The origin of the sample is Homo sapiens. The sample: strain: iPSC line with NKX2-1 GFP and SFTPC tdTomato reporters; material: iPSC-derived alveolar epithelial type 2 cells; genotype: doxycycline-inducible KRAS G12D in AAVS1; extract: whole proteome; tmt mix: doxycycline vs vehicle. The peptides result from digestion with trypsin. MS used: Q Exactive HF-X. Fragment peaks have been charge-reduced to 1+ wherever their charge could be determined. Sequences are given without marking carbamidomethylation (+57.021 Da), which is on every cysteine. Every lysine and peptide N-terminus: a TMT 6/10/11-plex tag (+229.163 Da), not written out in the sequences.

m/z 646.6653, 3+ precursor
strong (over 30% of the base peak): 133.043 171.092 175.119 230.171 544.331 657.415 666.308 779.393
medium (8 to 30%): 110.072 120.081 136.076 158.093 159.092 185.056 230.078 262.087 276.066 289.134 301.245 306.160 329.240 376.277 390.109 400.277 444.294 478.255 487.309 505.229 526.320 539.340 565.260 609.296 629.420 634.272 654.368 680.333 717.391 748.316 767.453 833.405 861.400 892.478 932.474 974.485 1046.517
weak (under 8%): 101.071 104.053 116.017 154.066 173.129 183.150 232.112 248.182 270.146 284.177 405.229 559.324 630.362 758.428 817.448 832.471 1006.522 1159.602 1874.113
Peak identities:
m/z 104.05: imm(M)
m/z 133.04: imm(C(cam))
m/z 158.09: y1-NH3
m/z 175.12: y1
m/z 230.08: DN internal
m/z 230.17: intact tag
m/z 262.09: TC internal
m/z 276.07: CD internal
m/z 289.13: y2-NH3
m/z 301.25: a1
m/z 306.16: y2
m/z 329.24: b1
m/z 390.11: CDN internal
m/z 400.28: b2
m/z 405.23: y3
m/z 487.31: b3
m/z 526.32: b4-H2O
m/z 544.33: b4
m/z 565.26: y4
m/z 629.42: a5
m/z 657.42: b5
m/z 666.31: y5
m/z 779.39: y6
m/z 817.45: b6
m/z 892.48: y7
m/z 932.47: b7
m/z 1006.52: y8
m/z 1046.52: b8
m/z 1159.60: b9
Rank 1: VASGICDNLLTCVMR 99%
Modified residues: only the fixed ones | Chemical formula: C77[13C]4H141N22[15N]O25S3 | Mass error: +0.3 ppm | Bonds covered: 14 of 14 | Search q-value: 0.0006 | Protein: Phosphopantothenoylcysteine decarboxylase (PPCDC, Q96CD2) | Residues: 111-125